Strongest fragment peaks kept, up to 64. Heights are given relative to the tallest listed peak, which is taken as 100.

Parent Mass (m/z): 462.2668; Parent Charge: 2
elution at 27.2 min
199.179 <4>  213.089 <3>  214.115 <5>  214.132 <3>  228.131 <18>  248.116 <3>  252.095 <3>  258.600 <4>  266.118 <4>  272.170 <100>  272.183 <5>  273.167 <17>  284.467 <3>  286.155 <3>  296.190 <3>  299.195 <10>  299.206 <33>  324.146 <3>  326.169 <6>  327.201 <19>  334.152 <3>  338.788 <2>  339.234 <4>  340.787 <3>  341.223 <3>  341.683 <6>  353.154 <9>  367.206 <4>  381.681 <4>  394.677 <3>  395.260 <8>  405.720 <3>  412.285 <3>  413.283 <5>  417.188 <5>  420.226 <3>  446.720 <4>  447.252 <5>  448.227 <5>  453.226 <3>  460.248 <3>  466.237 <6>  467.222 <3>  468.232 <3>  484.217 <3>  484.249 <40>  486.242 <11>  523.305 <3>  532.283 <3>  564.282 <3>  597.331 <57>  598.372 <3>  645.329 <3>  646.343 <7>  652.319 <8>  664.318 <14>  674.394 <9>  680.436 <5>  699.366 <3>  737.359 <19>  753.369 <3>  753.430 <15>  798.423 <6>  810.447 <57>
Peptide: LGGVIPDPR
Est. probability: 0.99
Mods: none
Matched intensity: 58%
Cleavages seen: 6 of 8
Species: Caulobacter vibrioides
Measured neutral mass: 922.519 Da
Cleavage: one end was not made by the enzyme
Order not fixed by the main ion series: P6-D7, P8-R9
Fragment assignments: 272.170 [y2], 484.249 [y4], 597.331 [y5], 753.430 [y7], 810.447 [y8], 405.720 [y8^2], 228.131 [b3], 327.201 [b4], 466.237 [y4-18], 467.222 [y4-17], 299.206 [a4], 326.169 [IPD internal]

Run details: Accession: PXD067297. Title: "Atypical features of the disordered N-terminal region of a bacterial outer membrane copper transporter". Material from Caulobacter vibrioides NA1000 was analysed. Conditions of this sample: strain: NA1000; medium: PYE. Protein digestion was performed with trypsin. The mass spectrometer was timsTOF Pro.